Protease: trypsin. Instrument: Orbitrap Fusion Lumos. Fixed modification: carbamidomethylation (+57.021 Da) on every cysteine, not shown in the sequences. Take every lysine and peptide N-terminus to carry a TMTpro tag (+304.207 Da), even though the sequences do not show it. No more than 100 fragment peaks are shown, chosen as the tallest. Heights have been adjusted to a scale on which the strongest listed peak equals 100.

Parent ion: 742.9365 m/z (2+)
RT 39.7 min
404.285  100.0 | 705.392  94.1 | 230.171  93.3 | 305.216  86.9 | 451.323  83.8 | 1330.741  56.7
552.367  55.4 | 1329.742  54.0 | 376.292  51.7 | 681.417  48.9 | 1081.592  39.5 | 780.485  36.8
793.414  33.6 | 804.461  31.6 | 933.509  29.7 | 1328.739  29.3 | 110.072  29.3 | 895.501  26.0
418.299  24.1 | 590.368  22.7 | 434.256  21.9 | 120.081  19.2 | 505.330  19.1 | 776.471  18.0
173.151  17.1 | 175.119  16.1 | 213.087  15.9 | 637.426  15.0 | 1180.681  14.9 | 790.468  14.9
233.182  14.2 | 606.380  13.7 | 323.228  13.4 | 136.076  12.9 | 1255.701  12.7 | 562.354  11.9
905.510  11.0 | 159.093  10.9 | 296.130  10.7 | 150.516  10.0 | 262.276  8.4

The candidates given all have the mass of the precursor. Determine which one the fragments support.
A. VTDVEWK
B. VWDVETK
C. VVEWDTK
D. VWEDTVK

Answer: B

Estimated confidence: very strong
Fragment matches:
mz,ion
159.09,W immonium
305.22,intact tag
376.29,a1
404.29,b1
451.32,y1
552.37,y2
590.37,b2
681.42,y3
705.39,b3
776.47,a4
780.49,y4
804.46,b4
895.50,y5
905.51,a5
933.51,b5
1081.59,y6